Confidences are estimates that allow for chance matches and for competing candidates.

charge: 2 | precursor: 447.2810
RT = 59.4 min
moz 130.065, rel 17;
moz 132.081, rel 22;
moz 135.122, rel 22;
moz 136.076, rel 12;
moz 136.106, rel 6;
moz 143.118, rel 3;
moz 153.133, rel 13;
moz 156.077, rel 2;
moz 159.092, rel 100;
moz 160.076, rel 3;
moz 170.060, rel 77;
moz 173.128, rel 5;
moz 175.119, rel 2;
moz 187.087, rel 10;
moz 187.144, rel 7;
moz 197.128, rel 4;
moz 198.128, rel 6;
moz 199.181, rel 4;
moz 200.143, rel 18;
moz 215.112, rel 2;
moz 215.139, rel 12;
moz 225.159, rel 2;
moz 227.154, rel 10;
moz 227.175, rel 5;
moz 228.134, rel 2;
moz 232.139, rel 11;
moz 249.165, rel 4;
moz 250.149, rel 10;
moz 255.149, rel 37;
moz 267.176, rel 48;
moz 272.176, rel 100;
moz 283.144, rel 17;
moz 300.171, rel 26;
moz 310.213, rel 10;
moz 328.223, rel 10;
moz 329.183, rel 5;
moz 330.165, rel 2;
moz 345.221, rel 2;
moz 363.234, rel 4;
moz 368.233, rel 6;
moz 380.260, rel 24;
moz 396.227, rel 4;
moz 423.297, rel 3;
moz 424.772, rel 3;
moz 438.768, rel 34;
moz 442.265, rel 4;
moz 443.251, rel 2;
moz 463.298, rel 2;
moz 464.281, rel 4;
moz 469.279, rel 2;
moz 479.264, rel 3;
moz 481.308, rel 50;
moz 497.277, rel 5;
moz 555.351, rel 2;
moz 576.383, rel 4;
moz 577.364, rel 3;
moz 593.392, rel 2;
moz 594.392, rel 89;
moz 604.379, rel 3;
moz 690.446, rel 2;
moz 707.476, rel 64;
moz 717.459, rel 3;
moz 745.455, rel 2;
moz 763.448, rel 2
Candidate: WLITLNK(+6.02)
Confidence: confident, 99%
Modifications: a heavy SILAC label on K7; Molecular formula: C37[13C]6H70N10O10; Explained intensity: 71%; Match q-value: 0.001; Protein: Eukaryotic translation initiation factor 4E (EIF4E, P06730); Location: 113-119; Neutral mass: 892.547 Da; Order not fixed by the main ion series: none
Ions assigned:
y1-H2O 135.122
y1-NH3 136.106
y1 153.133
imm. W 159.092
int(IT-CO) 187.144
int(IT-H2O) 197.128
int(LI-CO) 199.181
int(LN-CO) 200.143
int(IT) 215.139
int(LI) 227.175
int(LN) 228.134
y2-H2O 249.165
y2-NH3 250.149
y2 267.176
a2 272.176
b2 300.171
int(LIT-H2O) 310.213
int(LIT) 328.223
int(TLN) 329.183
y3-NH3 363.234
y3 380.260
precursor-NH3²⁺ 438.768
int(ITLN) 442.265
y4-H2O 463.298
y4-NH3 464.281
y4 481.308
y5-H2O 576.383
y5-NH3 577.364
y5 594.392
y6-NH3 690.446
y6 707.476

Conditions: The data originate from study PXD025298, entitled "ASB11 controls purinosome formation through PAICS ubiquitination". Organism of origin: Homo sapiens. Experimental condition: material: kidney cells; treatment: proteasome inhibitor MG132; dose: 1 mM; time: 16 hours; medium: SILAC DMEM with 10% dialyzed fetal bovine serum; extract: K-ε-GG ubiquitin remnant peptide enrichment; method: SILAC (heavy Arg10/Lys6 vs light), Orbitrap Elite; silac mix: ASB11 overexpression (heavy) vs empty vector (light). Digestion was done with trypsin. Fragmentation was carried out by HCD.